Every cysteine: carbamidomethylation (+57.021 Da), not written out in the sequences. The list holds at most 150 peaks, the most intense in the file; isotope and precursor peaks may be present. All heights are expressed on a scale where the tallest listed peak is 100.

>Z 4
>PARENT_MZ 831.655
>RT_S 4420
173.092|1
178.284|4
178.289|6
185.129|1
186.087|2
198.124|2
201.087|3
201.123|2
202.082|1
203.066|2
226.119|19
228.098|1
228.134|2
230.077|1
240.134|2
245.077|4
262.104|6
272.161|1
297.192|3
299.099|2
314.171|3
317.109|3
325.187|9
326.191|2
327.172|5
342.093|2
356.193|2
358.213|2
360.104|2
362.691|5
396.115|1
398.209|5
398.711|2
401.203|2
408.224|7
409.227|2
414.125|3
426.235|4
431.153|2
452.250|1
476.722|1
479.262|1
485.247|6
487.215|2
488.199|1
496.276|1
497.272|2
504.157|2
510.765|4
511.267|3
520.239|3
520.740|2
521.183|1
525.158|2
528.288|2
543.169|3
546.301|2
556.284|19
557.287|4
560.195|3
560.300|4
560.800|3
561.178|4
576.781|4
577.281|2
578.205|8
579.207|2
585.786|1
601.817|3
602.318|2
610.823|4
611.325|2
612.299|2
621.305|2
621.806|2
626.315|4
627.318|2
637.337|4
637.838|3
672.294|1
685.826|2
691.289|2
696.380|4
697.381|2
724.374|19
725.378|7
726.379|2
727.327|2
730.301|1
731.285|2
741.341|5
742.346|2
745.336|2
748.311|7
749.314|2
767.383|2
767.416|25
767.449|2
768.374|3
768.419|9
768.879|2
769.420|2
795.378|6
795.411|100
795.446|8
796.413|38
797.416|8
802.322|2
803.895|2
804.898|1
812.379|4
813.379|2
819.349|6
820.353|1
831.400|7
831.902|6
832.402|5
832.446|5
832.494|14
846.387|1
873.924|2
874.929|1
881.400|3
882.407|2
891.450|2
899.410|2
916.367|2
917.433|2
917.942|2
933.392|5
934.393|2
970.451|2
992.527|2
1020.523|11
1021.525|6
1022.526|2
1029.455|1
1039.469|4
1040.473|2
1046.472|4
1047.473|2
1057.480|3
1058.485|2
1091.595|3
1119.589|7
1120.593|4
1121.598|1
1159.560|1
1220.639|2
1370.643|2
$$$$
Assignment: RAAGEAPAAPQVTAEDASASLAELLNAGLGGSDNE
Confidence in the match: 0.99
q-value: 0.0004 | Source protein: DNA-directed RNA polymerase subunit beta' (rpoC, P0A8T8) | Position in protein: 1373-1407
Labelled peaks:
173.092  TA internal
185.129  LA internal
186.087  NA internal
198.124  PQ-CO internal
201.087  EA internal
201.123  VT internal
202.082  GGS internal
203.066  SD internal
226.119  PQ internal
228.134  QV internal
230.077  DN internal
240.134  APA internal
245.077  y2-NH3
262.104  y2
272.161  VTA internal
299.099  SDN-H2O internal
314.171  LAE internal
317.109  SDN internal
325.187  PQV internal
326.191  PQV internal 13C
327.172  b7++
356.193  LNAG internal
360.104  y3-NH3
362.691  b8++
398.209  b9++
398.711  b9++ 13C
401.203  VTAE internal
426.235  PQVT internal
485.247  b5
497.272  PQVTA internal
504.157  y5-NH3
510.765  b11++
511.267  b11++ 13C
521.183  y5
528.288  a6
556.284  b6
557.287  b6 13C
560.195  y6-H2O
560.300  b12++
560.800  b12++ 13C
561.178  y6-NH3
578.205  y6
579.207  y6 13C
601.817  b13-H2O++
602.318  b13-H2O++ 13C
610.823  b13++
611.325  b13++ 13C
626.315  PQVTAE internal
627.318  PQVTAE internal 13C
637.337  b14-H2O++
637.838  b14-H2O++ 13C
691.289  y7
696.380  a8
697.381  a8 13C
724.374  b8
725.378  b8 13C
726.379  b8 13C2
730.301  y8-H2O
731.285  y8-NH3
748.311  y8
749.314  y8 13C
767.416  a9
768.374  b16++
768.419  a9 13C
768.879  b16++ 13C
769.420  a9 13C2
795.378  b17-NH3++
795.411  b9
796.413  b9 13C
797.416  b9 13C2
802.322  y9-NH3
803.895  b17++
819.349  y9
820.353  y9 13C
873.924  b19-H2O++
916.367  y10-NH3
917.433  b20-H2O++
917.942  b20-H2O++ 13C
933.392  y10
934.393  y10 13C
992.527  a11
1020.523  b11
1021.525  b11 13C
1022.526  b11 13C2
1029.455  y11-NH3
1046.472  y11
1047.473  y11 13C
1091.595  a12
1119.589  b12
1120.593  b12 13C
1121.598  b12 13C2
1159.560  y12
1220.639  b13

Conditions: Derived from Escherichia coli. Anti-FLAG pulldown with TEV elution; sulfo-SDA crosslinking (50-1000 µM) with UV stimulation at 365 nm; LysC/trypsin digestion; Superdex peptide SEC fractionation; nanoLC on 50 cm EASY-Spray C18; Orbitrap Fusion Lumos DDA with HCD; xiSEARCH. Sample details: run type: fraction series; strain: K12; material: affinity pull-down eluate from cell lysate; genotype: SPA-tagged nusG; treatment: anti-FLAG pull-down, bait NusG; extract: sulfo-SDA crosslinked tryptic peptides, peptide size exclusion fraction; fraction: SEC fraction 06. Digestion protease: trypsin. Recorded on Orbitrap Fusion Lumos.